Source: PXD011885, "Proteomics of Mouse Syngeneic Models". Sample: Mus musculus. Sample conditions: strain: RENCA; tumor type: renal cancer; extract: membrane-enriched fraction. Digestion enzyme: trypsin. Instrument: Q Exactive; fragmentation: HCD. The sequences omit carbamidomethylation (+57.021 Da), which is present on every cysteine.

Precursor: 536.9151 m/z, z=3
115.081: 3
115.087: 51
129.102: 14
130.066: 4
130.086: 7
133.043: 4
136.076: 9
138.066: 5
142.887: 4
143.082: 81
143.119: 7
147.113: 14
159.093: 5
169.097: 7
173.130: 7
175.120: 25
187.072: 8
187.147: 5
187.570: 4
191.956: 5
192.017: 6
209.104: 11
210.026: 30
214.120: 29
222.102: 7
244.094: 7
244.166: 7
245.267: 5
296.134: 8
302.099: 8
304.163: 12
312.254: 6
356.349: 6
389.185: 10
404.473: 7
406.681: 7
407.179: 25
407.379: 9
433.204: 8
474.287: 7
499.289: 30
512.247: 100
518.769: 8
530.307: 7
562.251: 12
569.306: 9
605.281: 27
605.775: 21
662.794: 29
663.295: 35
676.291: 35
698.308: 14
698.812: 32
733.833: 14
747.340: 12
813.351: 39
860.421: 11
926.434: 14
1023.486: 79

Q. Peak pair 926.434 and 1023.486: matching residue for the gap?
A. The distance between the peaks is 97.052, which fits the residue mass of proline (P), 97.053.

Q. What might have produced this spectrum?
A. AAAADGEPLHNEEER
Confidence in the match: high

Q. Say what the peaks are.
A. [(115.087, "a2"), (143.082, "b2"), (175.120, "y1"), (187.072, "int AD"), (214.120, "b3"), (244.094, "int NE"), (302.099, "int DGE"), (304.163, "y2"), (407.179, "y6++"), (433.204, "y3"), (512.247, "y8++"), (562.251, "y4"), (605.281, "y10++"), (662.794, "y11++"), (663.295, "y11++ isotope"), (676.291, "y5"), (698.308, "y12++"), (733.833, "y13++"), (813.351, "y6"), (926.434, "y7"), (1023.486, "y8")]